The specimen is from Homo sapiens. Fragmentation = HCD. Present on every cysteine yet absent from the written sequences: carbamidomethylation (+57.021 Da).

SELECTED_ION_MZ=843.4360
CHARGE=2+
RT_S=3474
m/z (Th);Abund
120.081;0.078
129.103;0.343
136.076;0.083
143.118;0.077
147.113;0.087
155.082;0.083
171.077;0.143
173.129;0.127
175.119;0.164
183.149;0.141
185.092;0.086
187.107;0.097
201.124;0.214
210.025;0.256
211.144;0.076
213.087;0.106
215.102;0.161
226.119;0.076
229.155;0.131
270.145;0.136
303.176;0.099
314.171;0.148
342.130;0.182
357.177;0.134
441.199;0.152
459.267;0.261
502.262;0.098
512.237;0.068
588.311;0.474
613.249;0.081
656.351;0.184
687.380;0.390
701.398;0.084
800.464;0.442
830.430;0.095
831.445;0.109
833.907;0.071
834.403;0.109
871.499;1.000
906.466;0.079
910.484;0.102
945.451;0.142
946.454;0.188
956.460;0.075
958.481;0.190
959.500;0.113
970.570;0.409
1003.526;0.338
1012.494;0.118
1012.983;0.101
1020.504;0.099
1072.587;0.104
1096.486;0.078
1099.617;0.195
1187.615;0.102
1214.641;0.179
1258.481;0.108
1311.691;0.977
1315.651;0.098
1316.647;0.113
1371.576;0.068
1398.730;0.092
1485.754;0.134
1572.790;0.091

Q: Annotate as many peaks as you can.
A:
| m/z | ion |
|---|---|
| 173.129 | a2 |
| 175.119 | y1 |
| 185.092 | int SP |
| 201.124 | b2 |
| 213.087 | int PD |
| 270.145 | b3-H2O |
| 303.176 | y2 |
| 342.130 | int PDE |
| 357.177 | b4-H2O |
| 441.199 | int PDEV |
| 459.267 | y4 |
| 512.237 | int PDEVA |
| 588.311 | y5 |
| 656.351 | y12^2 |
| 687.380 | y6 |
| 800.464 | y7 |
| 871.499 | y8 |
| 970.570 | y9 |
| 1099.617 | y10 |
| 1214.641 | y11 |
| 1311.691 | y12 |
| 1398.730 | y13 |
| 1485.754 | y14 |
| 1572.790 | y15 |

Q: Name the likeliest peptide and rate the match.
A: ISSSPDEVALVEGVQR (confidence 99%)